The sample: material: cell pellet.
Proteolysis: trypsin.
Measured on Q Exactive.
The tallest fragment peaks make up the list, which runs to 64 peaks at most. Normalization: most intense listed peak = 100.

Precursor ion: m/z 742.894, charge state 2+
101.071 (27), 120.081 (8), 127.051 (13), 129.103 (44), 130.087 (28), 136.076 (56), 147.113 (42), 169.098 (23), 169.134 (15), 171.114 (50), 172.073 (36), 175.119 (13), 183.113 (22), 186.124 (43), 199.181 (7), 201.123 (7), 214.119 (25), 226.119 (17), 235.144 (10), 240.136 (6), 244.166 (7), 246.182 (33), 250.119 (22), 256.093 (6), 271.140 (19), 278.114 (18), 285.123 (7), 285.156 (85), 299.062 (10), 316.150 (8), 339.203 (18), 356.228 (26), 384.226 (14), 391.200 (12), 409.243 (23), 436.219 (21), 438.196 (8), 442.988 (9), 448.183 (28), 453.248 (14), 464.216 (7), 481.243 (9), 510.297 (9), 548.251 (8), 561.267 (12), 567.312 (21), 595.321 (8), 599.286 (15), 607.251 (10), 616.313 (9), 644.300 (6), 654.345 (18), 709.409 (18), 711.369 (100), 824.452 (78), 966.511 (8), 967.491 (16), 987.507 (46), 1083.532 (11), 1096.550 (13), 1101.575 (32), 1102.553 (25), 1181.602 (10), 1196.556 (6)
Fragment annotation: 129.103 -> y1-H2O, 130.087 -> y1-NH3, 136.076 -> imm. Y, 147.113 -> y1, 171.114 -> b2, 172.073 -> int GN, 186.124 -> int NV-CO, 214.119 -> int NV, 246.182 -> y2, 250.119 -> int NY-CO, 271.140 -> int GNV, 278.114 -> int NY, 285.156 -> b3, 356.228 -> a4, 384.226 -> b4, 391.200 -> int NYL, 409.243 -> y3, 481.243 -> b5-NH3, 510.297 -> y4, 567.312 -> y5, 644.300 -> b6-NH3, 654.345 -> y6, 711.369 -> y7, 824.452 -> y8, 987.507 -> y9, 1083.532 -> y10-H2O, 1101.575 -> y10
Matches:
1. IGNVNYLGSGTYVK, 99%
Modified residues: none; Formula: C67H105N17O21; Share of listed intensity explained: 66%; Cleavages seen: 12 of 13; Protein match: NAD(P)-dependent alcohol dehydrogenase (adh, A0A0B7H1Q9); Location: 262-275; Observed mass: 1483.773 Da; Order not fixed by the main ion series: I1-G2